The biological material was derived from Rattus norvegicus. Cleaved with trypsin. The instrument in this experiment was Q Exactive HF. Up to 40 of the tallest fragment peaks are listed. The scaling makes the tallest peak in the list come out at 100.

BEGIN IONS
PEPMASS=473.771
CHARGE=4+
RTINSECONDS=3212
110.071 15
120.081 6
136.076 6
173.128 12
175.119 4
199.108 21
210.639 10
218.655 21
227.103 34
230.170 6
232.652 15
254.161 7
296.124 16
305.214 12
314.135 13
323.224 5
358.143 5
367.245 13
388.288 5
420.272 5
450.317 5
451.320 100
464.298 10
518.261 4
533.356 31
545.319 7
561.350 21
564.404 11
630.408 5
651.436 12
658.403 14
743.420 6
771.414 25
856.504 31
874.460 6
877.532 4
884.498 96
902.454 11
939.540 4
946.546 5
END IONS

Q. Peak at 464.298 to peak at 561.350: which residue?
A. Gap: 97.052 | Match: proline (P) | Residue mass: 97.053

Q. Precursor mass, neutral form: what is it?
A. 1891.055 Da. Working: subtract the proton mass 1.00728 from the m/z, then multiply by 4.

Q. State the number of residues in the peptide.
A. Residues: 14.

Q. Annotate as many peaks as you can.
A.
m/z 451.320: y(1) +K[+304.2071]
m/z 564.404: y(2) +L
m/z 651.436: y(3) +S
m/z 877.532: y(5) +PE
m/z 367.245: b(3) +LPR
m/z 464.298: b(4) +P
m/z 232.652: b(4)(2+)
m/z 561.350: b(5) +P
m/z 658.403: b(6) +P
m/z 884.498: b(8) +PE
m/z 175.119: b(3)-H2O(2+)
m/z 533.356: a(5)
m/z 630.408: a(6)
m/z 856.504: a(8)
m/z 199.108: PE-CO internal
m/z 227.103: PE internal
m/z 254.161: PR internal
m/z 296.124: PES-H2O internal
m/z 314.135: PES internal
m/z 358.143: PEM internal
m/z 518.261: PPPPE internal
m/z 545.319: PRPPP internal
m/z 305.214: cleaved tag

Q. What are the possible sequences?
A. LPRPPPPEMPESLK[+304.2071]
Probability correct: 0.99

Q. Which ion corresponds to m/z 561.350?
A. Peak at m/z 561.350, assigned b(5): the first 5 residues (LPRPP), charge 1+.